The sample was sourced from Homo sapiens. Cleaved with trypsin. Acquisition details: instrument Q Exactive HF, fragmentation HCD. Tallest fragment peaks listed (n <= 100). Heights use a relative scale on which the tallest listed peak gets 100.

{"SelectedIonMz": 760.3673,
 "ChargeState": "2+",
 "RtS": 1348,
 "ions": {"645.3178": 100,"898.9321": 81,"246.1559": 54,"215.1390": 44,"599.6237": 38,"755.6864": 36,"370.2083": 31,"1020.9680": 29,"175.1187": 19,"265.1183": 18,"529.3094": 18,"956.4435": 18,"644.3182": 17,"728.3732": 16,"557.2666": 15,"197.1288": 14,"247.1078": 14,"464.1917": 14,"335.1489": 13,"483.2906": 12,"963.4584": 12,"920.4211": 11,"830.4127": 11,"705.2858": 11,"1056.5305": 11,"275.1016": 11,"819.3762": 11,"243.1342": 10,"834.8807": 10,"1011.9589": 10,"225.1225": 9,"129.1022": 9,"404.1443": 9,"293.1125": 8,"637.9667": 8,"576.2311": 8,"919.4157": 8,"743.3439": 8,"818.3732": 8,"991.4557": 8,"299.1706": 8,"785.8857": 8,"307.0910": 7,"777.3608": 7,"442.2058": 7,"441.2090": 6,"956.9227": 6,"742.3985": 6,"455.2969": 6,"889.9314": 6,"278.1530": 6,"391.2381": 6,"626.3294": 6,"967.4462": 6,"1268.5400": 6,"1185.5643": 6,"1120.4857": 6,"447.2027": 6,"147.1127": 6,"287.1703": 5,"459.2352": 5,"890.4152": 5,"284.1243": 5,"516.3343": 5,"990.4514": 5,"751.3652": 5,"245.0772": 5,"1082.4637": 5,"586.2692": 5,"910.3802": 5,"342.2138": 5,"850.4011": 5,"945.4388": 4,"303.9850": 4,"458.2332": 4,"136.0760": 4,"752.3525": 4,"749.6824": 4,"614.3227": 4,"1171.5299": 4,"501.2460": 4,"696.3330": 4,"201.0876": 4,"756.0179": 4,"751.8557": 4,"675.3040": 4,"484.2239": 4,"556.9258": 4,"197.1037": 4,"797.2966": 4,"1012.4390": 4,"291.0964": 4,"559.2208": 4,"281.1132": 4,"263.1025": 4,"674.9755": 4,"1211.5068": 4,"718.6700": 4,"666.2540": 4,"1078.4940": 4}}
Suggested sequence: GRVEDVVVSDEC(+57.02)R
Reliability: 0.90
Mods: carbamidomethylation on C12 | Formula: C60H102N20O24S | Precursor error: +6.8 ppm | Backbone bonds with an ion: 5 of 12 | Observed mass: 1518.720 Da | Residues whose order the peaks leave open: G1-D5, S9-D10
Ion assignments:
* 175.1187 = y1
* 197.1037 = b2-NH3
* 335.1489 = y2
* 464.1917 = y3
* 557.2666 = b5
* 666.2540 = y5
* 945.4388 = y8-H2O
* 963.4584 = y8
* 1056.5305 = b10
* 1185.5643 = b11